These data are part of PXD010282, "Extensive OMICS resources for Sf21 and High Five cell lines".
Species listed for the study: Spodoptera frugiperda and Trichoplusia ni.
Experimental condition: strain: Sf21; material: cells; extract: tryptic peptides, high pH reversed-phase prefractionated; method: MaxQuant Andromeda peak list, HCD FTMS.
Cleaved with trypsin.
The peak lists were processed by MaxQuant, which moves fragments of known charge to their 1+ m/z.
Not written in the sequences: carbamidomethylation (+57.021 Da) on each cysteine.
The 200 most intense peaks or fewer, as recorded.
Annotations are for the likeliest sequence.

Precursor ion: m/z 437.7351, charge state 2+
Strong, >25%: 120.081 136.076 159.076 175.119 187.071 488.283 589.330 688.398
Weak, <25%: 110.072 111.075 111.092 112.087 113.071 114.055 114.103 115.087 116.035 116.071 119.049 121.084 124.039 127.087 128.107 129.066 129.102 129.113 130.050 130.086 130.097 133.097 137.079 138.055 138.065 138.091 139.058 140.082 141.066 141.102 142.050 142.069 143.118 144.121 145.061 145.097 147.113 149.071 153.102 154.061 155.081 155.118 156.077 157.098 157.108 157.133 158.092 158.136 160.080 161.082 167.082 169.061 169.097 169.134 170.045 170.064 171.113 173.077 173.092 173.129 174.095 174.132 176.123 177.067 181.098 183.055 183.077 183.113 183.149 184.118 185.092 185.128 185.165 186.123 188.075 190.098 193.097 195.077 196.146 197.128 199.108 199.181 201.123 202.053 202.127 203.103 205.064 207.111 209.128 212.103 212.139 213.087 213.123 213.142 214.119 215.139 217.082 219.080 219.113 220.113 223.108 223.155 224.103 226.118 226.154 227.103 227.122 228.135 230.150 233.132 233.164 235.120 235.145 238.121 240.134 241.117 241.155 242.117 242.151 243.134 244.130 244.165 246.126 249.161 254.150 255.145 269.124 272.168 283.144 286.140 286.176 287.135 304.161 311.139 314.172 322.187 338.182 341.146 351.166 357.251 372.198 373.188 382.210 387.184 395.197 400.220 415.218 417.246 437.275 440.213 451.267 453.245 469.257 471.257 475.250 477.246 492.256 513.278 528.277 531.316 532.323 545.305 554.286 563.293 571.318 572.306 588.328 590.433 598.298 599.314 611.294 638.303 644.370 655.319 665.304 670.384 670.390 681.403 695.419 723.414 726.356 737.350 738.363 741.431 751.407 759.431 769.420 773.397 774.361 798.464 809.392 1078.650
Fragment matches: y5 (589.330), b2 (187.071), a2 (159.076), y1 (175.119), y4 (488.283), y6 (688.398), y3 (417.246), internal VT (201.123), internal VT-CO (173.129), y2-NH3 (287.135), y2 (304.161), internal TA (173.092), y3-NH3 (400.220), b3 (286.140), y1-NH3 (158.092), internal LE (243.134), b2 13C (188.075), y5-NH3 (572.306), internal TA-CO (145.097), internal VT-H2O (183.113), internal AV-CO (143.118), a2 13C (160.080), internal TA-H2O (155.081), internal TAL (286.176), R-NH3 immonium (112.087), y1 13C (176.123), internal AL-CO (157.133), y4-NH3 (471.257), internal AL (185.128), internal AV (171.113), internal TALE (415.218), y6-H2O (670.390), internal LE-CO (215.139), y1-H2O (157.108), b4 (387.184), b2-H2O (169.061), y7-H2O (741.431), internal ALE (314.172), internal VT-CO 13C (174.132), R immonium (129.113), internal VT 13C (202.127), b5-H2O (440.213), y7 (759.431), internal TA 13C (174.095), internal AL-CO 13C (158.136), a2 13C2 (161.082), internal VT-H2O 13C (184.118), internal AV-CO 13C (144.121)
Shortlist:
1) DAVTALER, probability 99%
Mods: none; Error: +0.1 ppm; Backbone bonds with an ion: 7 of 7; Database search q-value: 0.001; Observed mass: 873.456 Da; Residues the ladder does not order: none